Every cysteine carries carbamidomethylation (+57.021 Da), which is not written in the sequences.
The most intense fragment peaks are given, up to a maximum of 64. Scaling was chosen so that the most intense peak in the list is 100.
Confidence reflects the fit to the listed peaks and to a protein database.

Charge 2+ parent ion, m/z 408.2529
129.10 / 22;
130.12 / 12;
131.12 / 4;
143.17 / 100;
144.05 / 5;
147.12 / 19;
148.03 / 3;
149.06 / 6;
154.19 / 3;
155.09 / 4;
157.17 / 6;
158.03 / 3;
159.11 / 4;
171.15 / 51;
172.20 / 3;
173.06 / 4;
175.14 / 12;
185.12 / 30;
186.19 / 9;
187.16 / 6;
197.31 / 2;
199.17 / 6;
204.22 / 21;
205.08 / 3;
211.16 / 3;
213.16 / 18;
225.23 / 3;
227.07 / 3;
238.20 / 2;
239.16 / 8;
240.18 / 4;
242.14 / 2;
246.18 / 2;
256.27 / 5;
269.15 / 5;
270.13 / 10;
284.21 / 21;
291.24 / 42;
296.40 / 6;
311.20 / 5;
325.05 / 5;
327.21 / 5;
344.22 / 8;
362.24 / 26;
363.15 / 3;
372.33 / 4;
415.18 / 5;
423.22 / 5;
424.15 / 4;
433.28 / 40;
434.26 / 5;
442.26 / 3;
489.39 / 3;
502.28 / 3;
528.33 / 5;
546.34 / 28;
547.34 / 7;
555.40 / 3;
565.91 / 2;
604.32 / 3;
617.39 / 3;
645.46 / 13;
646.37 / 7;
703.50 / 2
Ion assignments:
* 129.10 = y1-H2O+
* 143.17 = a2+
* 147.12 = y1+
* 171.15 = b2+
* 204.22 = y2+
* 242.14 = a3+
* 270.13 = b3+
* 291.24 = y3+
* 344.22 = y4-H2O+
* 362.24 = y4+
* 363.15 = y4+ isotope
* 433.28 = y5+
* 434.26 = y5+ isotope
* 528.33 = y6-H2O+
* 546.34 = y6+
* 547.34 = y6+ isotope
* 645.46 = y7+
* 646.37 = y7+ isotope
Leading candidate: AVVLAASGK (prob. 99%)
Formula: C36H66N10O11
Calculated monoisotopic mass: 814.4913 Da
From protein: Enoyl-CoA hydratase domain-containing protein 3, mitochondrial (MSMEI_1554, I7FYG3)
Residues: 52-60

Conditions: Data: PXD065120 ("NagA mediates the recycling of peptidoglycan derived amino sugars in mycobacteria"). Source organism: Mycolicibacterium smegmatis. Conditions of this sample: material: whole cells; medium: Middlebrook 7H9; time: mid-exponential phase (OD600 0.8); genotype: wild type. The digestion used trypsin. MS instrument: Orbitrap Fusion. Expect fragment mass errors of up to 0.5 m/z.